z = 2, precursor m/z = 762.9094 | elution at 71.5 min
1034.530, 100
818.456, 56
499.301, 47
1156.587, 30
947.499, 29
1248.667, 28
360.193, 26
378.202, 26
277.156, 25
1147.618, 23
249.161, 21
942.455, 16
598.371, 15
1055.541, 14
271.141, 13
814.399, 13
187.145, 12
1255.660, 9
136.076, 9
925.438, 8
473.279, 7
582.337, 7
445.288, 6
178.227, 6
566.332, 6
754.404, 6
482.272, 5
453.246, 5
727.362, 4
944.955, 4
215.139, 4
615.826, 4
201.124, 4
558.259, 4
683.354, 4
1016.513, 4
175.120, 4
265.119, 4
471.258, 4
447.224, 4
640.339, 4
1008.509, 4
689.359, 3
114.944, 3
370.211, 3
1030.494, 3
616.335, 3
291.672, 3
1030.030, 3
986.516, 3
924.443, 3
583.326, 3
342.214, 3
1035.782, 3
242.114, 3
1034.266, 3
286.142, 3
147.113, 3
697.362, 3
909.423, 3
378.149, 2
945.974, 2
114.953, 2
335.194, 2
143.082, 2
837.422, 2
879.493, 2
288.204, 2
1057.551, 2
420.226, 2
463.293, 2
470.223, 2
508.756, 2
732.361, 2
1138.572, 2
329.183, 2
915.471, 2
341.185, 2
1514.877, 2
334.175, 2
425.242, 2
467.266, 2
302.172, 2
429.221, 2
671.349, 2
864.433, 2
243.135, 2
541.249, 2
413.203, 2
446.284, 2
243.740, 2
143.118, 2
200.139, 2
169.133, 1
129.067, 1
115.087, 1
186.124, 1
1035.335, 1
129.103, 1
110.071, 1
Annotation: 175.12 y_1 +R, 288.20 y_2 +L, 499.30 y_4 +PN, 598.37 y_5 +V, 818.46 y_7 +GY, 947.50 y_8 +E, 1034.53 y_9 +S, 1147.62 y_10 +I, 1248.67 y_11 +T, 277.16 b_2 +LY, 378.20 b_3 +T, 482.27 y_4-NH3, 1016.51 y_9-H2O, 615.83 y_11-H2O(2+), 697.36 y_12-H2O(2+), 360.19 b_3-H2O, 473.28 b_4-H2O, 689.36 b_6-H2O, 1008.51 b_9-H2O, 249.16 a_2, 754.40 p-NH3(2+), 187.15 int(TI-CO), 201.12 int(IS), 215.14 int(TI), 265.12 int(YT), 302.17 int(TIS), 136.08 Imm-Y
Candidates: {"LYTISEGYVPNLR": "99%"}
Mods: none
Elemental formula: C70H109N17O21
Calculated mass: 1523.7984 Da
Error: +3.8 ppm
Bond coverage: 9 of 12
Source protein: Oncoprotein-induced transcript 3 protein (Oit3, Q8R4V5)
Species: Mus musculus
Order not shown by the fragments: L1-Y2, G7-Y8, P10-N11
Probably mixed in: AAQVTIQSSGTFSTK (2+, m/z 763.40): 143.08 b_2, 147.11 y_1, 271.14 b_3, 335.19 y_3, 370.21 b_4, 471.26 b_5, 727.36 y_7, 814.40 y_8, 942.46 y_9, 1055.54 y_10, 1156.59 y_11, 1255.66 y_12

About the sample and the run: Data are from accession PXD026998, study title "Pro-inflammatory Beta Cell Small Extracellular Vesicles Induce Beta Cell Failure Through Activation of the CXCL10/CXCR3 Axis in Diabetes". In terms of species, the sample is from Mus musculus. Conditions of this sample: strain: MIN6; material: small extracellular vesicles from beta cells; treatment: pro-inflammatory cytokines. Peptides were generated by digestion with trypsin. Precursors were fragmented using HCD; instrument: Orbitrap Fusion Lumos.